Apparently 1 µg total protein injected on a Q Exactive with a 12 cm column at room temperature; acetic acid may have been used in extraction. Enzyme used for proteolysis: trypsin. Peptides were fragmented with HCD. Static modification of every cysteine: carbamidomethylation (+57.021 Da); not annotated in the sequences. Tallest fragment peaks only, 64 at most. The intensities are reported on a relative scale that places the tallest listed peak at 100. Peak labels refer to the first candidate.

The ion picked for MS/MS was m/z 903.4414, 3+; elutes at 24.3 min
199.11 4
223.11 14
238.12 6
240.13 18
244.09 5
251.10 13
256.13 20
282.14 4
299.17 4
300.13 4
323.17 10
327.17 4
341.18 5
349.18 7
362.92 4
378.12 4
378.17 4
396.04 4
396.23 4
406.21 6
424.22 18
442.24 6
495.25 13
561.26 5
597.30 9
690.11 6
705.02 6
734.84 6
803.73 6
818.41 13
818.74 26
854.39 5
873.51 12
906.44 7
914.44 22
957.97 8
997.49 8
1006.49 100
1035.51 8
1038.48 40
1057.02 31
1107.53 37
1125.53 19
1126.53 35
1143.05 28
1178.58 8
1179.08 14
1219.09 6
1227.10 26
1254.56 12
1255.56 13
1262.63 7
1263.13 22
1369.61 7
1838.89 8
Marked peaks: y5 (561.26), y17²⁺ (914.44), y18²⁺ +S (957.97), y19²⁺ +P (1006.49), y20²⁺ +T (1057.02), y21²⁺ +T (1107.53), y22²⁺ +A (1143.05), y23²⁺ +A (1178.58), y24²⁺ +P (1227.10), y24³⁺ (818.41), y25²⁺ +A (1262.63), b3 +SPA (256.13), b5 +PA (424.22), b6 +A (495.25), y19-H2O²⁺ (997.49), b3-H2O (238.12), b5-H2O (406.21), APA internal (240.13), PSP internal (282.14), PAAT internal (341.18), y24³⁺ isotope (818.74), y23²⁺ isotope (1179.08)
Likeliest peptide: SPAPAATTPSPSASPISQQTNRPSSDR
ID confidence: strong, 90%
Alternative assignments: none close
Mods: none
Molecular formula: C111H182N36O43
Matched intensity: 57%
Backbone bonds with an ion: 10 of 26